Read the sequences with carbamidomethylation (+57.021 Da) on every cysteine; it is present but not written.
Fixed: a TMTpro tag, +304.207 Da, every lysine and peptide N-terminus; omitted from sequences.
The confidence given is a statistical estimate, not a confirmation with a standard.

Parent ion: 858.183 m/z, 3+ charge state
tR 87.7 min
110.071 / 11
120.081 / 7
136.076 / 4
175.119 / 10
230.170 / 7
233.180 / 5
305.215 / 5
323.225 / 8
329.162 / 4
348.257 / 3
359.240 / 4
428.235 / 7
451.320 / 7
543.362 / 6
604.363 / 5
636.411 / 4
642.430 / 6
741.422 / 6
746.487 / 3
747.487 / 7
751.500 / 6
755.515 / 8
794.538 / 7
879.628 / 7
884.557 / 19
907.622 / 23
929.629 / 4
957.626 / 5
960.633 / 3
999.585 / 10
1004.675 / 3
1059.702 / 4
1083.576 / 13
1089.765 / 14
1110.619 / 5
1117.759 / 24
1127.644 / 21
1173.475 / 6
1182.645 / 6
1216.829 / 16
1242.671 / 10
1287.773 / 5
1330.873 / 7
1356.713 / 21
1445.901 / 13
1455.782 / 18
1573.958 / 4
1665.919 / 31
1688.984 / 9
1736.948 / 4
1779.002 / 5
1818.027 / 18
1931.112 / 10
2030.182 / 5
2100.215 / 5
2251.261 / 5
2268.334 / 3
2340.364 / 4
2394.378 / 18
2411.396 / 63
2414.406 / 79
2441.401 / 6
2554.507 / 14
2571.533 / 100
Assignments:
* 1665.919 = y15
* 1117.759 = b5
* 907.622 = b3
* 1356.713 = y12
* 1127.644 = y10
* 884.557 = y8
* 1455.782 = y13
* 1818.027 = b11
* 1216.829 = b6
* 1089.765 = a5
* 1445.901 = b8
* 1242.671 = y11
* 1931.112 = b12
* 175.119 = y1
* 999.585 = y9
* 1688.984 = b10
* 755.515 = y7
* 879.628 = a3
* 794.538 = b2
* 1330.873 = b7
* 543.362 = y5
* 642.430 = y6
* 305.215 = tag ion
* 2030.182 = b13
* 1110.619 = y10-17
* 1779.002 = y16
* 1573.958 = b9
* 359.240 = y3
* 1004.675 = b4
Likeliest peptide: GKLPIVNDQDELVAIIAR (99%)
Elemental formula: C103[13C]14H200N26[15N]4O33
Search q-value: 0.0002
From protein: Inosine-5'-monophosphate dehydrogenase 1 (Impdh1, D3ZLZ7)
Location: 207-224
Neutral mass: 2571.527 Da
Stretches of unproven order: G1-K2, A14-I15, I16-A17

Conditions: Source species: Rattus norvegicus. Cleavage enzyme: trypsin. Source instrument: Q Exactive HF.